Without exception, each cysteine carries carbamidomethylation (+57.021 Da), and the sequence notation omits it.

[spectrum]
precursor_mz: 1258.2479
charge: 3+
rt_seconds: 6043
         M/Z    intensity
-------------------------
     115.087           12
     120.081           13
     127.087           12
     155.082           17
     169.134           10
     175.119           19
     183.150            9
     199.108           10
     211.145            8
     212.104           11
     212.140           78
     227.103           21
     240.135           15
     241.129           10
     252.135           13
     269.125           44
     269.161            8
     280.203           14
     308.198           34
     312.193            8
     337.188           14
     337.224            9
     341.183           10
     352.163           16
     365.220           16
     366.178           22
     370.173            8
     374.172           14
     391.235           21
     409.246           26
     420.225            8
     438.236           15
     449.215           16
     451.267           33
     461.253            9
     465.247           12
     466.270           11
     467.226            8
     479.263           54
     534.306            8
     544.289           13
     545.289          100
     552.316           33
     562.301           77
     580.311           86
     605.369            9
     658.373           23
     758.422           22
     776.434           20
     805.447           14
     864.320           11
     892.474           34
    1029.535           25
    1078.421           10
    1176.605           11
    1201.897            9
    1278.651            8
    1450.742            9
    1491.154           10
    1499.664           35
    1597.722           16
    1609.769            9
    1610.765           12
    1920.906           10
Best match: GGGPPLTPVPEFCTNDVDFYCATTFHSFLPLCR
Certainty: 90%
Calculated monoisotopic mass: 3771.7160 Da
Error: +1.6 ppm
Bond coverage: 13 of 32
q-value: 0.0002
Protein: Beta-1,3-glucosyltransferase (B3GLCT, Q6Y288)
Protein's organism: Homo sapiens
Order not fixed by the main ion series: G1-P4, P8-V9, P10-Y20, C21-T24, P30-C32
Assigned peaks: F immonium 120.081 | GP-CO internal 127.087 | GP internal 155.082 | y1 175.119 | PL-CO internal 183.150 | TP internal 199.108 | PL internal 211.145 | GGP internal 212.104 | PE internal 227.103 | a4 241.129 | GPP internal 252.135 | b4 269.125 | PPL internal 308.198 | PLT internal 312.193 | GPPL internal 365.220 | b5 366.178 | PEF internal 374.172 | PPLT internal 409.246 | a6 451.267 | b6-H2O 461.253 | b6 479.263 | y4 545.289 | a7 552.316 | b7-H2O 562.301 | b7 580.311 | PPLTPV internal 605.369 | y5 658.373 | b9-H2O 758.422 | b9 776.434 | y6 805.447 | y7 892.474 | y8 1029.535 | y9 1176.605 | y13 1609.769 | y13 M+1 1610.765

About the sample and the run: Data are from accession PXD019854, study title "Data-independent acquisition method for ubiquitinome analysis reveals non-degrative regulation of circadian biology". Organism: Homo sapiens. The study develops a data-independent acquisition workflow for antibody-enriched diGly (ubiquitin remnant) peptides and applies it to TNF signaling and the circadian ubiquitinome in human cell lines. Recorded for this sample: strain: U2OS; material: cells; treatment: MG132 (proteasome inhibitor); dose: 10 µM; time: 4 h; medium: DMEM with 10% fetal bovine serum; extract: diGly (K-ε-GG) antibody enrichment; fraction: pool P1. Digestion: trypsin. Setup: Q Exactive, HCD.